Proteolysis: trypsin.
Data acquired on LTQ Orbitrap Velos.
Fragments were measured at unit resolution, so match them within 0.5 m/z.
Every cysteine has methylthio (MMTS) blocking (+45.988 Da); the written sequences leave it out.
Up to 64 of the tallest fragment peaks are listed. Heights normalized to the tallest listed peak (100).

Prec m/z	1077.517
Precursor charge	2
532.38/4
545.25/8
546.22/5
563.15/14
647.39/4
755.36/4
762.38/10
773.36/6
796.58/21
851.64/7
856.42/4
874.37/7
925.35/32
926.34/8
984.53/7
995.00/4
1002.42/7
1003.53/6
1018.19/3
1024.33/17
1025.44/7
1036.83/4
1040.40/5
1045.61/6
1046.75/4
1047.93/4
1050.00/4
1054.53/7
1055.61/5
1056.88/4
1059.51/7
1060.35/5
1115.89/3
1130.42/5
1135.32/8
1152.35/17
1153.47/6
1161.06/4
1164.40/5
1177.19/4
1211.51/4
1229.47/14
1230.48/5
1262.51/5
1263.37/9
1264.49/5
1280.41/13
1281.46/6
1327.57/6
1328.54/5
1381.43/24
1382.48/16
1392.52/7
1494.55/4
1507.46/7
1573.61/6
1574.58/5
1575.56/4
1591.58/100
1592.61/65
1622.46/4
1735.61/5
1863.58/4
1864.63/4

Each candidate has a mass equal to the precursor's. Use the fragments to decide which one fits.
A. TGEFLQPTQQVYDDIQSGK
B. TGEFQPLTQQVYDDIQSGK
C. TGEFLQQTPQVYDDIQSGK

B; TGEFQPLTQQVYDDIQSGK.

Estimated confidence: 99%
Fragment annotation: [(1591.58, "y14"), (1592.61, "y14 M+1"), (925.35, "y8"), (1381.43, "y12"), (796.58, "y14++"), (1024.33, "y9"), (1152.35, "y10"), (1382.48, "y12 M+1"), (1229.47, "b11"), (563.15, "b5"), (1280.41, "y11"), (762.38, "y7"), (1263.37, "y11-NH3"), (1135.32, "y10-NH3"), (926.34, "y8 M+1"), (545.25, "b5-H2O"), (1002.42, "b9"), (1507.46, "b13"), (874.37, "b8"), (1025.44, "y9 M+1"), (1392.52, "b12"), (1281.46, "y11 M+1"), (1153.47, "y10 M+1"), (773.36, "b7"), (1573.61, "y14-H2O"), (1262.51, "y11-H2O"), (1230.48, "b11 M+1"), (1735.61, "b15"), (1130.42, "b10"), (1264.49, "y11-NH3 M+1"), (1494.55, "y13"), (1622.46, "b14"), (856.42, "b8-H2O"), (1863.58, "b16"), (1864.63, "b16 M+1"), (1211.51, "b11-H2O"), (755.36, "b7-H2O")]